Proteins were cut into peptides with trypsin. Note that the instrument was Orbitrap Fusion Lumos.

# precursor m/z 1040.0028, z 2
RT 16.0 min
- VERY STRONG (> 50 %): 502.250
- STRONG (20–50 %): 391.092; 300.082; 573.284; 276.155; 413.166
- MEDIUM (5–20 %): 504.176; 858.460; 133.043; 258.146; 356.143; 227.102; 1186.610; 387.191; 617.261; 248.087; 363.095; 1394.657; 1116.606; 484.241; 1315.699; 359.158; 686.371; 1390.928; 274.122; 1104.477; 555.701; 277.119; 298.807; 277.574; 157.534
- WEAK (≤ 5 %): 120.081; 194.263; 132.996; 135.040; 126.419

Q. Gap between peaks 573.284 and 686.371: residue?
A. Spacing 113.087 -> leucine or isoleucine (L/I), residue mass 113.084.

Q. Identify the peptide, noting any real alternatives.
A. DDC[Carbamidomethyl]LLFEAGTVATLAPEEK
Probability: 99%

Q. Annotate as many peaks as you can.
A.
| m/z | ion |
|---|---|
| 120.08 | imm(F) |
| 133.04 | imm(C(cam)) |
| 227.10 | int(PE) |
| 258.15 | y2-H2O |
| 274.12 | int(C[Carbamidomethyl]L) |
| 276.16 | y2 |
| 277.12 | int(FE) |
| 356.14 | int(PEE) |
| 359.16 | int(EAGT) |
| 363.10 | a3 |
| 387.19 | y3-H2O |
| 391.09 | b3 |
| 484.24 | y4-H2O |
| 502.25 | y4 |
| 504.18 | b4 |
| 573.28 | y5 |
| 617.26 | b5 |
| 686.37 | y6 |
| 858.46 | y8 |
| 1104.48 | b10-H2O |